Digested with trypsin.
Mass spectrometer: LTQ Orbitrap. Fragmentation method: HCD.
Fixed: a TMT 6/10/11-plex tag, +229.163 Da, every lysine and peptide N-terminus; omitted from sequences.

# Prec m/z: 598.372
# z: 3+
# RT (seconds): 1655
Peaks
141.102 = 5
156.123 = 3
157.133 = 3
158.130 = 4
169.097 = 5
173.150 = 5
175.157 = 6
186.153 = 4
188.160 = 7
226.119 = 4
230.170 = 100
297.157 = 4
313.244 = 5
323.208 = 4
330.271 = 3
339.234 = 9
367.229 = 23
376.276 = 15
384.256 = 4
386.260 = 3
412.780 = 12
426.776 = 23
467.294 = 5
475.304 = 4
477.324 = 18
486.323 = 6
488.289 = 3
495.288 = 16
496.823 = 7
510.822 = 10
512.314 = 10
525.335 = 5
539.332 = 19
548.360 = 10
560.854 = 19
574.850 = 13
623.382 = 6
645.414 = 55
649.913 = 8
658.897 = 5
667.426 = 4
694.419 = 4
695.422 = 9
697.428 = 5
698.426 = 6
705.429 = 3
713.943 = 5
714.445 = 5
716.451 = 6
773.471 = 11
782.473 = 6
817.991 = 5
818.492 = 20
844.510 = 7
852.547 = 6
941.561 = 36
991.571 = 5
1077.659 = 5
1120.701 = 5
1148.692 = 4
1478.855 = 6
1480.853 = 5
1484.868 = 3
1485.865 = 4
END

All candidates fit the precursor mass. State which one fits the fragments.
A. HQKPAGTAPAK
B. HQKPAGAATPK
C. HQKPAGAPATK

Candidate C. b and y ions that find a matching peak: 15 for A, 19 for B and 23 for C.

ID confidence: 99%
Explained peaks:
141.102	internal PA-CO
169.097	internal PA
226.119	internal PAG
230.170	whole tag
297.157	internal PAGA
323.208	y4++
339.234	a1+
367.229	b1+
376.276	y1+
426.776	b3++
467.294	a2+
475.304	b4++
477.324	y2+
486.323	internal QK
495.288	b2+
510.822	b5++
539.332	b6++
548.360	y3+
574.850	b7++
623.382	b8++
645.414	y4+
649.913	y9++
658.897	b9++
705.429	y10-NH3++
713.943	y10++
714.445	y10++ 13C
716.451	y5+
773.471	y6+
844.510	y7+
852.547	b3+
941.561	y8+
1077.659	b6+
1120.701	a7+
1148.692	b7+